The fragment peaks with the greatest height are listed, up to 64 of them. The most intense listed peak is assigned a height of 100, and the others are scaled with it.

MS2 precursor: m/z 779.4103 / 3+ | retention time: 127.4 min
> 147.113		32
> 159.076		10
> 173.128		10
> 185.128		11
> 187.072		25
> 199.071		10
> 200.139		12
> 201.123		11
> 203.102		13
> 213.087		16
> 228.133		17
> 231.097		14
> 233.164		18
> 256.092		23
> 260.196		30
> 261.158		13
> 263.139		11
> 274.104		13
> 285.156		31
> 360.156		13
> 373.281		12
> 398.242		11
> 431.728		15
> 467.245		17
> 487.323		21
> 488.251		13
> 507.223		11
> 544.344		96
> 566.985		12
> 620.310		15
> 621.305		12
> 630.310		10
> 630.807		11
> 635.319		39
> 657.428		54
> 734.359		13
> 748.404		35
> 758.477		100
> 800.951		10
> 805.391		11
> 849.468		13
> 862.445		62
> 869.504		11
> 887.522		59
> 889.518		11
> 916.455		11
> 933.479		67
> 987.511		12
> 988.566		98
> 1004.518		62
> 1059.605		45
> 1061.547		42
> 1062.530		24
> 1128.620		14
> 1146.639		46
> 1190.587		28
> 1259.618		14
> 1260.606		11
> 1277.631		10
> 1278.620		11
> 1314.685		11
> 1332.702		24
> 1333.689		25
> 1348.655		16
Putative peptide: KPDFFLNAAGESATETIGNIIK
Posterior probability: 0.99
Modifications: none
Elemental formula: C105H166N26O34
Monoisotopic mass: 2335.2060 Da
Matched intensity: 86%
Cleavages seen: 18 of 21
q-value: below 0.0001
Source protein: Capsular polysaccharide synthesis enzyme Cap5G (capG, Q6MME0)
Protein positions: 57-78
Protein's organism: Bdellovibrio bacteriovorus
Precursor neutral mass: 2335.209 Da
Order not shown by the fragments: K1-F4
Ions assigned:
mz,ion
147.113,y1
159.076,int. SA
187.072,int. GE
200.139,int. LN-CO
203.102,int. TE-CO
213.087,int. PD
228.133,int. LN
231.097,int. TE
233.164,int. FL-CO
256.092,int. GES-H2O
260.196,y2
261.158,int. FL
274.104,int. GES
285.156,int. IGN
360.156,int. PDF
373.281,y3
398.242,int. IGNI
431.728,b7++
467.245,b8++
487.323,y4
488.251,b4
507.223,int. PDFF
544.344,y5
620.310,int. PDFFL
630.310,b12-H2O++
630.807,b12-H2O++ isotope
635.319,b5
657.428,y6
748.404,b6
758.477,y7
862.445,b7
869.504,y8-H2O
887.522,y8
916.455,b8-NH3
933.479,b8
988.566,y9
1004.518,b9
1059.605,y10
1061.547,b10
1128.620,y11-H2O
1146.639,y11
1190.587,b11
1259.618,b12-H2O
1314.685,y13-H2O
1332.702,y13
1348.655,b13

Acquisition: Conditions of this sample: organism: Bdellovibrio bacteriovorus; material: cells; extract: whole cell extract; method: Q Exactive, HCD, 120 min gradient. Proteolysis: trypsin. The peptide ions were fragmented by HCD.